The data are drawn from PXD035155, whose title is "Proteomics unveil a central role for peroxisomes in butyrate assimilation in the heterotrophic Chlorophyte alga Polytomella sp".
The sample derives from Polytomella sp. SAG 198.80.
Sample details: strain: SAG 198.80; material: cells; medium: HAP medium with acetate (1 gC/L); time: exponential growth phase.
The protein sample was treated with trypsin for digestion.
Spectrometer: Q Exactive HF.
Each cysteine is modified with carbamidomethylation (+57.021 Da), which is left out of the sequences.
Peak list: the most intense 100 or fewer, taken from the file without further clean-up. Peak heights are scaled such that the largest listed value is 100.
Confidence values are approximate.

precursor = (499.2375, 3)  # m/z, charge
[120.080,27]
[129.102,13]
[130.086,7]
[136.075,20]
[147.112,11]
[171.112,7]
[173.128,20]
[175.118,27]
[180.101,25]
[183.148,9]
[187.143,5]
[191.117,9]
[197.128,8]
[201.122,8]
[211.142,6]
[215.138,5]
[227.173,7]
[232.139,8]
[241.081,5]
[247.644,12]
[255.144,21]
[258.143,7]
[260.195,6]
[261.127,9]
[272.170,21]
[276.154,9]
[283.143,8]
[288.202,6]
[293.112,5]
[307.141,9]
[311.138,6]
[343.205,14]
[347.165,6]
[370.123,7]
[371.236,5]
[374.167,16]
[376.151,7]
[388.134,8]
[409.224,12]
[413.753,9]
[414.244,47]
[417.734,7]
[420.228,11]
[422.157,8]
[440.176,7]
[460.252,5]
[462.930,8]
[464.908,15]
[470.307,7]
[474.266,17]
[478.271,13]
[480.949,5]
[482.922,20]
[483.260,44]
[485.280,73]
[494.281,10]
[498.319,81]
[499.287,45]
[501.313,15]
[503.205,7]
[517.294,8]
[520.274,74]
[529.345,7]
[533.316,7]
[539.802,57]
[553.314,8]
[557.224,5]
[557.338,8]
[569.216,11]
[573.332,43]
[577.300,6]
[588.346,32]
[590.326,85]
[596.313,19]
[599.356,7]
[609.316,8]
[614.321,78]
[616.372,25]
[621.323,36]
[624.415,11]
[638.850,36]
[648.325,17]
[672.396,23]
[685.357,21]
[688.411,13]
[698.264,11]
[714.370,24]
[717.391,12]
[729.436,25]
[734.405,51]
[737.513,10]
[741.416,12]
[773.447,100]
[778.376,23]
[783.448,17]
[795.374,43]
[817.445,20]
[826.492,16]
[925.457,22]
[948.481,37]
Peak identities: 175.118 y1 +R | 272.170 y2 +P | 343.205 y3 +A | 414.244 y4 +A | 485.280 y5 +A | 614.321 y6 +E | 685.357 y7 +A | 311.138 b2 +FY | 440.176 b3 +E | 569.216 b4 +E | 698.264 b5 +E | 255.144 y2-17 | 596.313 y6-18 | 283.143 a2 | 370.123 int. EEE-18 | 388.134 int. EEE | 120.080 imm(F) | 136.075 imm(Y)
Putative peptide: FYEEELAEAAAPR
How sure: high, 99%
Modifications: none | Theoretical neutral mass: 1494.6991 Da | Cleavages seen: 11 of 12 | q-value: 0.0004 | Protein: NADP-dependent oxidoreductase domain-containing protein (PPAR00522_LOCUS13246, A0A7S0V932) | Protein positions: 234-246 | Residues the ladder does not order: F1-Y2